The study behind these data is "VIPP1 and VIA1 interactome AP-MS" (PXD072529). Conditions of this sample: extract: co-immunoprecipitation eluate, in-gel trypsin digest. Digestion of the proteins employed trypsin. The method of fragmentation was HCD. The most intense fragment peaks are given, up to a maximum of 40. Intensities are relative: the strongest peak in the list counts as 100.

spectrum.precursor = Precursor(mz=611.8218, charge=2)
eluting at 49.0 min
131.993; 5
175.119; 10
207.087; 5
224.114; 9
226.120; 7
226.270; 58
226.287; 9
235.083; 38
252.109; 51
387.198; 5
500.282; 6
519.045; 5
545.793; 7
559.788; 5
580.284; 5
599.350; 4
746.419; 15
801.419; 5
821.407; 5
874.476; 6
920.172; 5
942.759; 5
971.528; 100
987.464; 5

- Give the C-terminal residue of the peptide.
  Arginine, R.

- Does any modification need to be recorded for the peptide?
  No, none.

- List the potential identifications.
  1. NHPQFVLPDR (confidence 0.99)

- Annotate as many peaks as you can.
  y1 175.119, a2 224.114, internal PQ 226.120, b2-NH3 235.083, b2 252.109, y3 387.198, y4 500.282, y9-H2O^2+ 545.793, y5 599.350, y6 746.419, y7 874.476, y8 971.528

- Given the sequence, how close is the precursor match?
  From the calculated m/z, 611.8200, an error of +2.9 ppm follows.

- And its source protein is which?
  Malate synthase (MS1, Q6X898, Chlamydomonas reinhardtii), residues 290 to 299.

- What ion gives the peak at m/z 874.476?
  At m/z 874.476 the ion is y7, which denotes the last 7 residues (QFVLPDR), charge 1+.

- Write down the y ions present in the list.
  y1, y3, y4, y5, y6, y7 and y8.